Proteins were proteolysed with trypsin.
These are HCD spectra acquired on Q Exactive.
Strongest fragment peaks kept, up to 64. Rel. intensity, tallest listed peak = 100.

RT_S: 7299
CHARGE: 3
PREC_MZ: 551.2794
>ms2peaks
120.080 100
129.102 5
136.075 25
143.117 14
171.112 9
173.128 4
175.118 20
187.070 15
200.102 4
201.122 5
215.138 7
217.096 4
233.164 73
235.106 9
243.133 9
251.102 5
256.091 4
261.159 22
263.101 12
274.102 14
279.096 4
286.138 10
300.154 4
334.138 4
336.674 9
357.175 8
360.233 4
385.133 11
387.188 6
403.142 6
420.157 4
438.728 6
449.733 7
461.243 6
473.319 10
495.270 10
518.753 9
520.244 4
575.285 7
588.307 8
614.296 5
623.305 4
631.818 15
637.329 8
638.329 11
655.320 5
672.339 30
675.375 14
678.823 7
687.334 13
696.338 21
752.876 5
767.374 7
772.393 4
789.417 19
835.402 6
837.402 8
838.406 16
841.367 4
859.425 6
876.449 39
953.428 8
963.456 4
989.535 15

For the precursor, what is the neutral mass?
Using (m/z − 1.00728) × 3, the mass is 1650.816 Da.

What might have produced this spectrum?
FLESGELSNSDLK(+57.02)R [good]

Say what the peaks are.
imm(F) = 120.080 | a2 = 233.164 | y7 = 876.449 | b2 = 261.159 | y12²⁺ = 696.338 | y1 = 175.118 | y6 = 789.417 | y8 = 989.535 | int(GE) = 187.070 | y11²⁺ = 631.818 | y5 = 675.375 | int(ESG) = 274.102 | y12-H2O²⁺ = 687.334 | y3 = 473.319 | y8²⁺ = 495.270 | int(LE) = 243.133 | y10²⁺ = 588.307 | int(LE-CO) = 215.138 | y7²⁺ = 438.728 | int(ESGE) = 403.142 | y7-NH3 = 859.425 | int(LESG) = 387.188 | int(LS) = 201.122 | y13²⁺ = 752.876 | y2 = 360.233 | int(GEL) = 300.154 | y11-NH3²⁺ = 623.305 | int(LS-CO) = 173.128 | y6-NH3 = 772.393 | int(ESG-H2O) = 256.091

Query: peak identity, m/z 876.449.
The signal at m/z 876.449 is annotated y7: the last 7 residues (SNSDLKR), charge 1+.